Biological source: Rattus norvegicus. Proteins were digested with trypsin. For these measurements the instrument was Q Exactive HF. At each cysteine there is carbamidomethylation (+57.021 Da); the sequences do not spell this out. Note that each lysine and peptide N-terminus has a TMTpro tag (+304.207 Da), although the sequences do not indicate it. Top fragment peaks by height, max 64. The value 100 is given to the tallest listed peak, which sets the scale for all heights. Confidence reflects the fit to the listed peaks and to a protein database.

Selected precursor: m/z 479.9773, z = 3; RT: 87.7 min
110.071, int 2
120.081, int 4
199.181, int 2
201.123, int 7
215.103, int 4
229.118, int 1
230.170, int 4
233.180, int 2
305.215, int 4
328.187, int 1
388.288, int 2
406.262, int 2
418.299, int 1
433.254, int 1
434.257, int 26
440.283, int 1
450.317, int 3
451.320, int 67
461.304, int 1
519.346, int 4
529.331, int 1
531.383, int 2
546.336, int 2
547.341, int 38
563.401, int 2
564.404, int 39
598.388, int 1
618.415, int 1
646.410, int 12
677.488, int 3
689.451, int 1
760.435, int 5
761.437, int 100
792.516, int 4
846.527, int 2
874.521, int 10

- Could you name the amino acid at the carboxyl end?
  K, that is, lysine.

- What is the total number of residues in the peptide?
  The peptide is 7 residues long.

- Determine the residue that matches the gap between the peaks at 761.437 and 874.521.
  It works out to 113.084, which fits leucine or isoleucine (L/I) (residue mass 113.084).

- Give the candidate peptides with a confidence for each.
  1) EIVDIIK (near certain, 99%)

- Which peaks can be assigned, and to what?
  201.123 int. DI-CO, 215.103 int. VD, 229.118 int. DI, 305.215 intact tag, 328.187 int. IVD, 406.262 a1, 434.257 b1, 451.320 y1, 519.346 a2, 529.331 b2-H2O, 547.341 b2, 564.404 y2, 618.415 a3, 646.410 b3, 677.488 y3, 761.437 b4, 792.516 y4, 846.527 a5, 874.521 b5

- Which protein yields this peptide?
  General receptor for phosphoinositides 1-associated scaffold protein (Tamalin, Q8R4T5), residues 169 to 175.

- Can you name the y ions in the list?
  y1, y2, y3 and y4.